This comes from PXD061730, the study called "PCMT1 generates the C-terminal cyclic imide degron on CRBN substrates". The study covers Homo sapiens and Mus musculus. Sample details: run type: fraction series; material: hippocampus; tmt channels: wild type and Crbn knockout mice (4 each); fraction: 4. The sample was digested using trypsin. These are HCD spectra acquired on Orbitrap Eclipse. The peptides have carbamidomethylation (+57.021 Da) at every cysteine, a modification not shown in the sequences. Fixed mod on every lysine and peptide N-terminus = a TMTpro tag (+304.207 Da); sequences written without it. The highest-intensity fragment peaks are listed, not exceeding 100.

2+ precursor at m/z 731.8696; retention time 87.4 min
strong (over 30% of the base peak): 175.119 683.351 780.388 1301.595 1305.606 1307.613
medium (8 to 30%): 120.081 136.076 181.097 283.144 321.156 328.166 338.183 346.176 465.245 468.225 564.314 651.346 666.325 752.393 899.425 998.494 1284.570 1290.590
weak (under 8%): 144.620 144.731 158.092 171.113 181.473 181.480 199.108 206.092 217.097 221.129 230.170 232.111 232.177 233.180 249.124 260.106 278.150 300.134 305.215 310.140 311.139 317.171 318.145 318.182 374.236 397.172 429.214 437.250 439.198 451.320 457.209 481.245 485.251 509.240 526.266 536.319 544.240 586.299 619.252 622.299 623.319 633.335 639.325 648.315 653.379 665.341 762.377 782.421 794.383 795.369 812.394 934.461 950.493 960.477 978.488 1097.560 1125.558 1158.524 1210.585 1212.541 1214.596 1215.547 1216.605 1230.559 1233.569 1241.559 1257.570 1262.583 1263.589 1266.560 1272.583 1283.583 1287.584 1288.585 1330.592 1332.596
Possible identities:
* CVSEPTFYR (near certain, 99%)
PTMs: only the fixed ones
Chemical formula: C59[13C]7H100N14[15N]2O19S
Calculated monoisotopic mass: 1461.7247 Da
Mass error: -0.0 ppm
Order not fixed by the main ion series: none
Marked peaks:
m/z 175.119: y1 +R
m/z 338.183: y2 +Y
m/z 485.251: y3 +F
m/z 586.299: y4 +T
m/z 683.351: y5 +P
m/z 812.394: y6 +E
m/z 899.425: y7 +S
m/z 998.494: y8 +V
m/z 465.245: b1 +C
m/z 564.314: b2 +V
m/z 651.346: b3 +S
m/z 780.388: b4 +E
m/z 978.488: b6 +PT
m/z 1125.558: b7 +F
m/z 158.092: y1-NH3
m/z 321.156: y2-NH3
m/z 468.225: y3-NH3
m/z 665.341: y5-H2O
m/z 666.325: y5-NH3
m/z 794.383: y6-H2O
m/z 795.369: y6-NH3
m/z 633.335: b3-H2O
m/z 762.377: b4-H2O
m/z 960.477: b6-H2O
m/z 437.250: a1
m/z 536.319: a2
m/z 752.393: a4
m/z 950.493: a6
m/z 1097.560: a7
m/z 171.113: internal PT-CO
m/z 181.097: internal PT-H2O
m/z 199.108: internal PT
m/z 221.129: internal TF-CO
m/z 249.124: internal TF
m/z 283.144: internal FY-CO
m/z 311.139: internal FY
m/z 328.166: internal PTF-H2O
m/z 346.176: internal PTF
m/z 509.240: internal PTFY
m/z 120.081: immonium F
m/z 136.076: immonium Y
m/z 305.215: tag ion